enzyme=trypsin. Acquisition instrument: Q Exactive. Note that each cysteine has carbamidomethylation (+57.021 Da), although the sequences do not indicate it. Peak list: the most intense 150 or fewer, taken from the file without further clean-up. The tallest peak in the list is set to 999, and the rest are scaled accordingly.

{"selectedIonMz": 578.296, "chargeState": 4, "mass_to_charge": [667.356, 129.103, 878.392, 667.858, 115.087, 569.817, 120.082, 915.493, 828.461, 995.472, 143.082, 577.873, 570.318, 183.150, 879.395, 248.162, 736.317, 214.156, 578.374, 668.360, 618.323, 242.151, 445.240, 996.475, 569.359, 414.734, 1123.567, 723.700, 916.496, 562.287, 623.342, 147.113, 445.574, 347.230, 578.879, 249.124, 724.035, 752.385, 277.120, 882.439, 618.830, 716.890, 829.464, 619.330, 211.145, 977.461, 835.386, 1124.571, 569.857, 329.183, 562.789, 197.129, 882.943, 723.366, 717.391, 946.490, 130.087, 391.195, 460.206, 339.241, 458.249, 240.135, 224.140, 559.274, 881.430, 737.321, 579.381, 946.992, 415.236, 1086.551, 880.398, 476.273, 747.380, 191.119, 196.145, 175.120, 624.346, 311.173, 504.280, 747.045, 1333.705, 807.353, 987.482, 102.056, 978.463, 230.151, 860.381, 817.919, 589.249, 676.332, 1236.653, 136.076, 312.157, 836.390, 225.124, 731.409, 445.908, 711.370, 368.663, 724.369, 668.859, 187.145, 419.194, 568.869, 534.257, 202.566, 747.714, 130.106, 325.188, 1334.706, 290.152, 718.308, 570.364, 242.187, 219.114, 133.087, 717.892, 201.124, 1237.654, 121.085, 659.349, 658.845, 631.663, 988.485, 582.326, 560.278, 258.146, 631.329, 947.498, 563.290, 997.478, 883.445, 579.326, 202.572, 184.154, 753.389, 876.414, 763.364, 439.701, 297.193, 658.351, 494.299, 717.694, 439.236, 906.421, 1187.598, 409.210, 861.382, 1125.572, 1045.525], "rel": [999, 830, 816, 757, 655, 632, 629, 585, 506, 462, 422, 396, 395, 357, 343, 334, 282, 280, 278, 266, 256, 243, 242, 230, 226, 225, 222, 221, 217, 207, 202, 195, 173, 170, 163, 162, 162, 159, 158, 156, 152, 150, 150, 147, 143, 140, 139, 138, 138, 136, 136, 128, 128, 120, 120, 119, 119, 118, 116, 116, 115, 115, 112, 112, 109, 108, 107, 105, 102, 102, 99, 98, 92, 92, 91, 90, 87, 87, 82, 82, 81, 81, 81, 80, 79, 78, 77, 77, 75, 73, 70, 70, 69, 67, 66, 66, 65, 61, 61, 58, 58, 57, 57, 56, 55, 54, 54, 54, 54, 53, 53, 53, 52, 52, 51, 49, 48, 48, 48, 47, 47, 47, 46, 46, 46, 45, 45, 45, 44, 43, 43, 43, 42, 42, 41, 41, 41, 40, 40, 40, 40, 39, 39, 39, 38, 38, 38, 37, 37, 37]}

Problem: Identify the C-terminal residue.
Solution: Lysine [K].

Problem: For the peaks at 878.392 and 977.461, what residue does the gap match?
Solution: That is a gap of 99.069, so it matches valine (V) (residue mass 99.068).

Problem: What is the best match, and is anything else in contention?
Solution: AAFEKESDVPLKNEEFEVTK - almost certain, 99%

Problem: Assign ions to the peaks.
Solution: 102.056 = imm(E), 115.087 = a_2+, 120.082 = imm(F), 121.085 = imm(F) isotope, 129.103 = y_1-H2O+, 130.087 = y_1-NH3+, 130.106 = y_1-H2O+ isotope, 143.082 = b_2+, 147.113 = y_1+, 183.150 = int. PL-CO, 184.154 = int. PL-CO isotope, 191.119 = int. AF-CO, 197.129 = int. VP, 201.124 = int. VT, 211.145 = int. PL, 219.114 = int. AF, 230.151 = y_2-H2O+, 240.135 = int. EK-H2O, 242.187 = int. LK, 248.162 = y_2+, 249.124 = int. FE-CO, 258.146 = int. EK, 277.120 = int. FE, 290.152 = b_3+, 312.157 = int. DVP, 339.241 = int. PLK, 347.230 = y_3+, 419.194 = b_4+, 439.236 = b_12+++, 439.701 = b_8++, 445.240 = y_11+++, 445.574 = y_11+++ isotope, 445.908 = y_11+++ 2nd isotope, 460.206 = int. KESD, 476.273 = y_4+, 534.257 = int. FEKE, 562.287 = y_9++, 562.789 = y_9++ isotope, 563.290 = y_9++ 2nd isotope, 582.326 = int. PLKNE, 623.342 = y_5+, 624.346 = y_5+ isotope, 631.329 = y_16+++, 631.663 = y_16+++ isotope, 658.351 = b_12++, 658.845 = y_11-NH3++, 659.349 = y_11-NH3++ isotope, 667.356 = y_11++, 667.858 = y_11++ isotope, 668.360 = y_11++ 2nd isotope, 668.859 = y_11++ 3rd isotope, 676.332 = b_6+, 711.370 = int. PLKNEE, 716.890 = y_12++, 717.391 = y_12++ isotope, 717.892 = y_12++ 2nd isotope, 723.366 = y_18+++, 723.700 = y_18+++ isotope, 724.035 = y_18+++ 2nd isotope, 724.369 = y_18+++ 3rd isotope, 747.045 = y_19+++, 747.380 = y_19+++ isotope, 747.714 = y_19+++ 2nd isotope, 752.385 = y_6+, 753.389 = y_6+ isotope, 763.364 = b_7+, 817.919 = y_14++, 860.381 = b_8-H2O+, 861.382 = b_8-H2O+ isotope, 878.392 = b_8+, 879.395 = b_8+ isotope, 880.398 = b_8+ 2nd isotope, 881.430 = y_7+, 882.439 = y_15++, 882.943 = y_15++ isotope, 883.445 = y_15++ 2nd isotope, 946.490 = y_16++, 946.992 = y_16++ isotope, 947.498 = y_16++ 2nd isotope, 977.461 = b_9+, 978.463 = b_9+ isotope, 995.472 = y_8+, 996.475 = y_8+ isotope, 997.478 = y_8+ 2nd isotope, 1123.567 = y_9+, 1124.571 = y_9+ isotope, 1125.572 = y_9+ 2nd isotope, 1187.598 = b_11+, 1236.653 = y_10+, 1237.654 = y_10+ isotope, 1333.705 = y_11+, 1334.706 = y_11+ isotope

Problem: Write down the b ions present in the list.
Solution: b2, b3, b4, b6, b7, b8, b9, b11 and b12.

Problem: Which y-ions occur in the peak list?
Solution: y1, y2, y3, y4, y5, y6, y7, y8, y9, y10, y11, y12, y14, y15, y16, y18 and y19.

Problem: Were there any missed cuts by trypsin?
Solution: Yes: after K5 and K12 (2 in all).

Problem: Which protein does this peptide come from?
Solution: Myeloid-derived growth factor (MYDGF, P62248), residues 127 to 146.